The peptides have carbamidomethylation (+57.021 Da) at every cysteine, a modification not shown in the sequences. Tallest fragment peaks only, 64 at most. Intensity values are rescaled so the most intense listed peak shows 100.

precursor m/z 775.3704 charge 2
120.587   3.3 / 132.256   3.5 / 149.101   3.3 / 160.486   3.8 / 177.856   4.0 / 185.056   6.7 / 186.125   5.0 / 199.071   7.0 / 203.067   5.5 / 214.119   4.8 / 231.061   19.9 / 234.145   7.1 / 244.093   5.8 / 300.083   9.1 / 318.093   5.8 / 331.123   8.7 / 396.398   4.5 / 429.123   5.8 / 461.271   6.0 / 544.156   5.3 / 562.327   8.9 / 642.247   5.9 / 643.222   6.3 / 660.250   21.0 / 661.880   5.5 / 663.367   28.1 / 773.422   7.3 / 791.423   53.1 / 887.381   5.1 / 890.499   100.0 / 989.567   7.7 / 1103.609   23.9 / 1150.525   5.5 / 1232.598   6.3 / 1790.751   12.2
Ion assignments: 234.145: y2 +SK, 461.271: y4 +NL, 562.327: y5 +T, 663.367: y6 +T, 791.423: y7 +Q, 890.499: y8 +V, 989.567: y9 +V, 1103.609: y10 +N, 231.061: b2 +DD, 318.093: b3 +S, 660.250: b6 +ENV, 887.381: b8 +VQ, 773.422: y7-18, 300.083: b3-18, 429.123: b4-18, 544.156: b5-17, 642.247: b6-18, 643.222: b6-17, 203.067: a2, 186.125: NV-28 internal, 214.119: NV internal, 244.093: EN internal, 331.123: SEN internal
Best hit: DDSENVVQTTNLSK
Estimated confidence: 99%
Other candidates: none
Intensity explained: 84% | Cleavages seen: 10 of 13 | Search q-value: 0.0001 | Observed mass: 1548.726 Da | Residues the ladder does not order: N11-L12, S13-K14

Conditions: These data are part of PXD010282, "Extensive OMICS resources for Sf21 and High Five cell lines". Organisms in this study: Spodoptera frugiperda and Trichoplusia ni. Sample conditions: strain: High Five; material: cells; extract: tryptic peptides, high pH reversed-phase prefractionated; method: MaxQuant Andromeda peak list, HCD FTMS. The enzyme used for digestion was trypsin. Note that fragments of known charge are reported as if singly charged.